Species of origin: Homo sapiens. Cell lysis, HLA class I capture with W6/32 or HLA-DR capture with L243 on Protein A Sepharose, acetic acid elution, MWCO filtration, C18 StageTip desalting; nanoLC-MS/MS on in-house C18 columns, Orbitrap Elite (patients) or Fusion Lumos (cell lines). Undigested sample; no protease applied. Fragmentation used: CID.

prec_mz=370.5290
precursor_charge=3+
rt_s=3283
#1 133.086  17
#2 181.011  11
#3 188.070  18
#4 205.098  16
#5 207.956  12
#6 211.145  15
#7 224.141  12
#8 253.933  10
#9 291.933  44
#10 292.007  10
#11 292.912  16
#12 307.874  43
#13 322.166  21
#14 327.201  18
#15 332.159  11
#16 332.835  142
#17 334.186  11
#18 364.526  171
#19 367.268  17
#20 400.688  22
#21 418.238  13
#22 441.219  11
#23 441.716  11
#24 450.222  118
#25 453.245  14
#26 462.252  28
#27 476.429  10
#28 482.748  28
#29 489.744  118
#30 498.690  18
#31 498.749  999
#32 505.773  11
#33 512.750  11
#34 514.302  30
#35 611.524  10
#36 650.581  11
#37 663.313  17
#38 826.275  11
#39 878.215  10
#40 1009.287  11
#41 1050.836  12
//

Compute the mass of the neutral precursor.
M = (m/z − 1.00728) × 3 = 1108.565 Da.

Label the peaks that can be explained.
{"y1": 205.098, "b2": 211.145, "b4^2": 224.141, "y5^2": 332.159, "y8^3": 332.835, "int. PVH": 334.186, "precursor-H2O^3": 364.526, "y6^2": 400.688, "y7-H2O^2": 441.219, "y7-H2O^2 isotope": 441.716, "y7^2": 450.222, "b8^2": 453.245, "y8-H2O^2": 489.744, "y8^2": 498.749, "y5": 663.313}

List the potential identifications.
LPVHSNKEW
Confidence: 0.99